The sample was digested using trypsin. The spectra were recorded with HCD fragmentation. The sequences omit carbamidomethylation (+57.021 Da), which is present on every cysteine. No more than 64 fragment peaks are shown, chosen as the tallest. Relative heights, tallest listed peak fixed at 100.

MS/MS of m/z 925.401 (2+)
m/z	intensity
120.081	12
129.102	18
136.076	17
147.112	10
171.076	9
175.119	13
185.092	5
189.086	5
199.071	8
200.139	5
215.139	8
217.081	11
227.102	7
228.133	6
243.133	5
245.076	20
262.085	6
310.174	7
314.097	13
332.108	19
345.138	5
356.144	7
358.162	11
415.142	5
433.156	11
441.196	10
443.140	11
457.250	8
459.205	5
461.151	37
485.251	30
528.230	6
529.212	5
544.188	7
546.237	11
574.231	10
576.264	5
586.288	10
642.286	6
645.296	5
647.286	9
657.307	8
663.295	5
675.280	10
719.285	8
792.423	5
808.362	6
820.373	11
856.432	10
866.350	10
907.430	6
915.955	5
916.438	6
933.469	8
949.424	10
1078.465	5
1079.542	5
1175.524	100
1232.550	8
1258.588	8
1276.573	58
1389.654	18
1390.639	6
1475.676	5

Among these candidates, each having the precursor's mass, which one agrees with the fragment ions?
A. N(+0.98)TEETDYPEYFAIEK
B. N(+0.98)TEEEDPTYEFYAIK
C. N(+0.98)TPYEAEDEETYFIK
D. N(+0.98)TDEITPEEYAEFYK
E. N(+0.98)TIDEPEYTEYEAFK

D, peptide N(+0.98)TDEITPEEYAEFYK. Per candidate, the matched b and y ions number 2 for A, 3 for B, 2 for C, 15 for D and 4 for E.

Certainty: 0.98
Annotated peaks: 1175.524 is y9, 1276.573 is y10, 461.151 is b4, 245.076 is internal-DE, 332.108 is b3, 129.102 is y1-H2O, 1389.654 is y11, 136.076 is imm. Y, 314.097 is b3-H2O, 120.081 is imm. F, 546.237 is a5, 358.162 is internal-DEI, 433.156 is a4, 217.081 is b2, 820.373 is y6, 443.140 is b4-H2O, 147.112 is y1, 574.231 is b5, 675.280 is b6, 586.288 is y4, 949.424 is y7, 647.286 is a6, 215.139 is internal-IT, 457.250 is y3, 199.071 is b2-H2O, 719.285 is internal-PEEYAE, 356.144 is internal-PEE, 310.174 is y2, 227.102 is internal-PE, 808.362 is y13-H2O^2+, 189.086 is a2, 243.133 is internal-EI, 459.205 is internal-TDEI, 1078.465 is y8